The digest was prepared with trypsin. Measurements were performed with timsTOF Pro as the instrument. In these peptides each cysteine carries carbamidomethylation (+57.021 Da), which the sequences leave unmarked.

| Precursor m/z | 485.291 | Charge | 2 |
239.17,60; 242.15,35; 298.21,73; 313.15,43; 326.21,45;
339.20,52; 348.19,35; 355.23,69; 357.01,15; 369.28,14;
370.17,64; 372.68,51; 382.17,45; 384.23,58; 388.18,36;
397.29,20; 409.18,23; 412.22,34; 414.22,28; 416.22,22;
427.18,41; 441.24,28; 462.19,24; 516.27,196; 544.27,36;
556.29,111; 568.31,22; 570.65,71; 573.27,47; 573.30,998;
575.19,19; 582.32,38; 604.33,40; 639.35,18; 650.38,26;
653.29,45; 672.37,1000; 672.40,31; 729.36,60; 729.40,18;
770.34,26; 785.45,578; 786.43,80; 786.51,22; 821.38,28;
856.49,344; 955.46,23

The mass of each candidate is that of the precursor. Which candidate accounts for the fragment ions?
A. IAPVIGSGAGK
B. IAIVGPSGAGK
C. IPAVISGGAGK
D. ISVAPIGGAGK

It is B, IAIVGPSGAGK. Matched b and y ion counts: 2 for A, 7 for B, 1 for C and 1 for D.

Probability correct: 0.99
Fragment annotation: 298.21 [b3], 370.17 [int. PSGAG], 384.23 [y9-H2O(2+)], 397.29 [b4], 516.27 [y6], 573.30 [y7], 672.37 [y8], 785.45 [y9], 856.49 [y10]